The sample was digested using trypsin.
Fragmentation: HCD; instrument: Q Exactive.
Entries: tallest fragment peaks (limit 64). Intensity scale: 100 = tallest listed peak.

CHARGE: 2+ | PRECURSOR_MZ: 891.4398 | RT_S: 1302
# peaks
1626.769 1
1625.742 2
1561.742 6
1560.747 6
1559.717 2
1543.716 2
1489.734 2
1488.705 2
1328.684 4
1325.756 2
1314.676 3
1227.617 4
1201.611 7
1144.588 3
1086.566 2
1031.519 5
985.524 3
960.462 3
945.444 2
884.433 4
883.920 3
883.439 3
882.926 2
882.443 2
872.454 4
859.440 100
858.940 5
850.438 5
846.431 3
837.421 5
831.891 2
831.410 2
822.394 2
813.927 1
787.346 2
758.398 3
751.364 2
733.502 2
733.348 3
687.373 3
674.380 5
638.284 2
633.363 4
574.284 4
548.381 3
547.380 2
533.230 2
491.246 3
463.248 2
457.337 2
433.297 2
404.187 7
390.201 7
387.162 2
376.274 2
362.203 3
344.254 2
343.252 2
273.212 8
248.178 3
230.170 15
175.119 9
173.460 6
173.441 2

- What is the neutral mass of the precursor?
  The expression (m/z − 1.00728) × 2 evaluates to 1780.865 Da.

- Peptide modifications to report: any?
  Yes. On the peptide: a TMT 6/10/11-plex tag on the N-terminus, carbamidomethylation on C1 and oxidation on M3.

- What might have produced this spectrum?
  * [TMT6plex]-C[Carbamidomethyl]TM[Oxidation]IANLTVEGGDR (0.99)

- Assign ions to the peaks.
  175.119  y1
230.170  cleaved tag
362.203  a1
387.162  y4-NH3
390.201  b1
404.187  y4
463.248  a2
491.246  b2
533.230  y5
574.284  b3-CH4SO
638.284  b3
733.348  y7
751.364  b4
822.394  b5
846.431  y8
859.440  parent-CH4SO^2+
882.443  parent-H2O^2+
882.926  parent-NH3^2+
960.462  y9
985.524  b7-CH4SO
1031.519  y10
1144.588  y11
1328.684  y13-CH4SO

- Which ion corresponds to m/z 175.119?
  Ion: y1. m/z: 175.119. Corresponds to the last residue (R), charge 1+.